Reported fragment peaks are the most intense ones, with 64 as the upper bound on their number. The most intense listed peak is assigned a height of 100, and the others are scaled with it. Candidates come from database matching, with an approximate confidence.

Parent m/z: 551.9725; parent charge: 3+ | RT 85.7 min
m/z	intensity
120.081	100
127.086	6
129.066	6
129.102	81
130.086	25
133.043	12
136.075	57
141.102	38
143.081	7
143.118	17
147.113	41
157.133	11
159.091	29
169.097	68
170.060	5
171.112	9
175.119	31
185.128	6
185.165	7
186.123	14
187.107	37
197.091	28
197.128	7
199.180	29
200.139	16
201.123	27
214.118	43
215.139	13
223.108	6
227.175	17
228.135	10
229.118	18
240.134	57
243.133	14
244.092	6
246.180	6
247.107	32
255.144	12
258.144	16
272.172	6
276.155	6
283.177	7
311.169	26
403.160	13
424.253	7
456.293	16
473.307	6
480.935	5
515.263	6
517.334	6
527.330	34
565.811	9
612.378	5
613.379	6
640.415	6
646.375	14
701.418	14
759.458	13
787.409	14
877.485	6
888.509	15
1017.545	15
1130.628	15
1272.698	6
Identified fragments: {"129.102": "y1-H2O", "130.086": "y1-NH3", "147.113": "y1", "186.123": "a2", "197.091": "b2-NH3", "214.118": "b2", "240.134": "int. PAA", "258.144": "y2-H2O", "276.155": "y2", "283.177": "a3", "311.169": "b3", "424.253": "int. PAAAL", "480.935": "y13^3", "517.334": "y4", "646.375": "y5", "759.458": "y6", "888.509": "y7", "1017.545": "y8", "1130.628": "y9", "1272.698": "y11"}
Putative peptide: VNPAAALEELEKIEK
Posterior probability: 99%
Other contenders: none
Modifications: none
Formula: C73H124N18O25
Calculated mass: 1652.8985 Da
Error: -1.7 ppm
Bond coverage: 11 of 14
Organism: Homo sapiens
Neutral mass: 1652.896 Da
Residues whose order the peaks leave open: V1-N2, K12-I13

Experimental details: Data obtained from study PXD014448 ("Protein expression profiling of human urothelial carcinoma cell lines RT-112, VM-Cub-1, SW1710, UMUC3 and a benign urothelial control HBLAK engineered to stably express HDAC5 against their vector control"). Sample organism: Homo sapiens. Sample conditions: strain: SW1710; material: cultured cells; genotype: HDAC5 overexpression (lentiviral); health: urothelial carcinoma; medium: DMEM GlutaMAX with 10% fetal calf serum. The sample was digested using trypsin. The mass spectrometer used was Q Exactive, with HCD as the fragmentation method.